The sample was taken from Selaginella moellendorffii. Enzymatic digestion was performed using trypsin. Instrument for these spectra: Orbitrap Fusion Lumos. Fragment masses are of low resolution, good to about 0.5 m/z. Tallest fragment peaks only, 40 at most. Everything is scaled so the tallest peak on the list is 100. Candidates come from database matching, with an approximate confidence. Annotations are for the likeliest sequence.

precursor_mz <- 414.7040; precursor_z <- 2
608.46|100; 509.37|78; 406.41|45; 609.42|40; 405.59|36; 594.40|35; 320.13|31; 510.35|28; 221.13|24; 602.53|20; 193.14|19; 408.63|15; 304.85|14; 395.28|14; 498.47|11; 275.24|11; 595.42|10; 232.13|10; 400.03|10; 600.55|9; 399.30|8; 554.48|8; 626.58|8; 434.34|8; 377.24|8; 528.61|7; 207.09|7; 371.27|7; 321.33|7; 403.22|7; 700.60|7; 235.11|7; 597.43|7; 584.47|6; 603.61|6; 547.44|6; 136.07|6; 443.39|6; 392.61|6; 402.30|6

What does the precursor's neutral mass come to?
With 1.00728 as the proton mass, (m/z − 1.00728) × 2 = 827.393 Da.

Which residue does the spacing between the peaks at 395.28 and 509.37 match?
Difference 114.09, in line with asparagine (N) (residue mass 114.04).

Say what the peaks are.
m/z 232.13: y2 +GR
m/z 395.28: y3 +Y
m/z 509.37: y4 +N
m/z 608.46: y5 +V
m/z 304.85: y5^2
m/z 221.13: b2 +GY
m/z 320.13: b3 +V
m/z 434.34: b4 +N
m/z 597.43: b5 +Y
m/z 377.24: y3-H2O
m/z 193.14: a2
m/z 405.59: precursor-H2O^2
m/z 136.07: Y immonium
m/z 510.35: y4 M+1
m/z 609.42: y5 M+1

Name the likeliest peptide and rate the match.
GYVNYGR - probable

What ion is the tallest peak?
Peak m/z 608.46 -> y5: the last 5 residues (VNYGR), charge 1+.

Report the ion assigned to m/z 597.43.
At m/z 597.43 the ion is b5, which denotes the first 5 residues (GYVNY), charge 1+.